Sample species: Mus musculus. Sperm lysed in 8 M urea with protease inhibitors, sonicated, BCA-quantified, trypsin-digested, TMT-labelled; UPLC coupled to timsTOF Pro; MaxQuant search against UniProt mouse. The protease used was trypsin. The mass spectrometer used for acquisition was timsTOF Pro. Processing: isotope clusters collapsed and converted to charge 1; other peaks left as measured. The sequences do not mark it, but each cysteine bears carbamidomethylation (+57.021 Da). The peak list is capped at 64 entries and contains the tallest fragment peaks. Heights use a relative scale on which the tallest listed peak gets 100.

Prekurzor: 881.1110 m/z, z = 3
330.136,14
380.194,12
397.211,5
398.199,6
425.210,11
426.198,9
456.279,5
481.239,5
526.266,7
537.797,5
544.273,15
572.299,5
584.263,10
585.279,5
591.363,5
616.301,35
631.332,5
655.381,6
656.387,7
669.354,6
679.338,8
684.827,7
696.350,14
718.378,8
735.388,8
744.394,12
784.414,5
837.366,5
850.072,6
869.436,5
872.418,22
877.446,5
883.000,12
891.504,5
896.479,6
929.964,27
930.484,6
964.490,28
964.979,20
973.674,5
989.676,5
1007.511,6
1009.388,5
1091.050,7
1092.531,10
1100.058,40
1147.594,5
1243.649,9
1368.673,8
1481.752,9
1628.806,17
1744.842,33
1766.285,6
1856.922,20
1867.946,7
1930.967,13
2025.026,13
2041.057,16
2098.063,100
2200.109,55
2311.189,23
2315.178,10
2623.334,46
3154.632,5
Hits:
#1 GGNTLTGLALN[Deamidated]FIFENSFKPEAGSR 99%
Calculated monoisotopic mass: 2640.3184 Da
Matched intensity: 47%
Bond coverage: 13 of 24
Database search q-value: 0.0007
Source protein: Collagen alpha-1(XIV) chain (Col14a1, Q80X19)
Organism: Mus musculus
Measured neutral mass: 2640.311 Da
Peaks accounted for: 330.14: b(4), 425.21: b(5)-H2O, 426.20: b(5)-NH3, 481.24: y(9)-NH3²⁺, 526.27: b(6)-H2O, 544.27: b(6), 584.26: b(7)-NH3, 616.30: y(6), 684.83: y(12)²⁺, 744.39: y(7), 872.42: y(15)²⁺, 964.49: y(17)²⁺, 1091.05: y(20)-H2O²⁺, 1092.53: y(10), 1100.06: y(20)²⁺, 1147.59: y(21)-H2O²⁺, 1368.67: y(12), 1481.75: y(13), 1628.81: y(14), 1856.92: y(16), 2041.06: y(18), 2098.06: y(19)